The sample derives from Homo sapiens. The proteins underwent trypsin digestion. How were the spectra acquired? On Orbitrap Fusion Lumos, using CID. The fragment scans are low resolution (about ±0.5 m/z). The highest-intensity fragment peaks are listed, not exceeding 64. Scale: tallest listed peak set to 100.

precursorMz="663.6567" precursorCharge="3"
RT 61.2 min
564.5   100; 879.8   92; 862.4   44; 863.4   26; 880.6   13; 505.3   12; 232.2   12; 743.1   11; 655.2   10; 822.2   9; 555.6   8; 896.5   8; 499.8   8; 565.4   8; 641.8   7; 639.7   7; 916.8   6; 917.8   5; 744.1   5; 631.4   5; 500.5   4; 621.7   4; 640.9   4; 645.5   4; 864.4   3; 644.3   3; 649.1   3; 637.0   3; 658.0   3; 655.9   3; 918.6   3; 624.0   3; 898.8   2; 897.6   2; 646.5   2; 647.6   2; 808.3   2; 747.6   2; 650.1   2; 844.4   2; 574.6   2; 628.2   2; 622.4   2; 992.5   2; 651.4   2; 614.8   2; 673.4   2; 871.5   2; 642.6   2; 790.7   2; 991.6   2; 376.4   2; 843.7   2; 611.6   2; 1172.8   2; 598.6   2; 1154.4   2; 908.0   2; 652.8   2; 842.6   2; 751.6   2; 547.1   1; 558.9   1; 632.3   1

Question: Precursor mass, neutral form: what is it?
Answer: Using (m/z − 1.00728) × 3, the mass is 1987.948 Da.

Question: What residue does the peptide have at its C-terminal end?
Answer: R = arginine.

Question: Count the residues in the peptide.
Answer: Residue count: 15.

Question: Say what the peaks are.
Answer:
y2: 232.2
y9²⁺: 499.8
b2: 505.3
y10-H2O²⁺: 555.6
y10²⁺: 564.5
b7²⁺: 574.6
b8²⁺: 624.0
y6: 644.3
precursor-H2O³⁺: 658.0
y13²⁺: 743.1
b4: 747.6
b12²⁺: 822.2
y8: 842.6
b5-H2O: 844.4
b5: 862.4
b5 iso1: 863.4
b13²⁺: 879.8

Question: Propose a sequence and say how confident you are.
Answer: [TMT6plex]-C[Carbamidomethyl]DLEDERVVPAEDGR
Est. probability: 0.99

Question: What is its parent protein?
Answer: Ras-related protein Rab-3D (RAB3D, O95716), residues 137 to 151.

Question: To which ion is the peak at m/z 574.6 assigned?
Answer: The peak at m/z 574.6 is b7²⁺: the first 7 residues (CDLEDER), charge 2+.